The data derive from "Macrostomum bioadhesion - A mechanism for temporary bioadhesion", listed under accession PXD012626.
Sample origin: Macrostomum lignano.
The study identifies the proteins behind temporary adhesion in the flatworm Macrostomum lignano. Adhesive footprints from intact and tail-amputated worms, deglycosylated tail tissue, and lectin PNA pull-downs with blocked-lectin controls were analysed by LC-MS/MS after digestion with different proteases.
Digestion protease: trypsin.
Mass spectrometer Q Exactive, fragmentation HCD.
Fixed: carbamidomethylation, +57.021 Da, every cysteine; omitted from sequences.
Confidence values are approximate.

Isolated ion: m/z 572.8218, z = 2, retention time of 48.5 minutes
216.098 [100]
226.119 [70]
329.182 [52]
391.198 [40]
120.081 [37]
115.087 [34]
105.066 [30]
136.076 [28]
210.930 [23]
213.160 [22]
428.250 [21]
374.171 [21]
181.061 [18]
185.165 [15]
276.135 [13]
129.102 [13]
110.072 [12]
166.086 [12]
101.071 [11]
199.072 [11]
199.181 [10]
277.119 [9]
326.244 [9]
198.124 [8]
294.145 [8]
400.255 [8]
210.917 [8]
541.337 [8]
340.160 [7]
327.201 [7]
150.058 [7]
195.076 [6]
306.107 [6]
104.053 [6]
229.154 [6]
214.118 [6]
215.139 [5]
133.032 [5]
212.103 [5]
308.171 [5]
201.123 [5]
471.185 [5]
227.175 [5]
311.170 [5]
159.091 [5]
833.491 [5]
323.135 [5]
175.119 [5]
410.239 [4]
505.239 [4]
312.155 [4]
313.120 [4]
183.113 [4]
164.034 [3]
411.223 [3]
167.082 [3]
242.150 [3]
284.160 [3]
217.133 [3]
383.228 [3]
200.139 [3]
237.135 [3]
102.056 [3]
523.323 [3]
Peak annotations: 216.098: b2; 226.119: int. PQ; 329.182: b3; 391.198: y3; 120.081: imm F; 213.160: int. LV; 428.250: b4; 374.171: y3-NH3; 185.165: int. LV-CO; 276.135: y2-H2O; 166.086: y1; 101.071: imm Q; 199.072: b2-NH3; 277.119: y2-NH3; 326.244: int. LVI; 198.124: int. PQ-CO; 294.145: y2; 400.255: a4; 541.337: b5; 340.160: int. NPQ; 327.201: int. IVN; 214.118: int. VN; 212.103: int. NP; 311.170: b3-H2O; 833.491: b8-H2O; 410.239: b4-H2O; 505.239: y4; 312.155: b3-NH3; 411.223: b4-NH3; 242.150: int. QL; 523.323: b5-H2O
Proposed peptide: SQLVIVNPQF - almost certain
Theoretical neutral mass: 1143.6288 Da
Mass error: +0.2 ppm
Explained intensity: 65%
Bonds covered: 8 of 9
Order not fixed by the main ion series: S1-Q2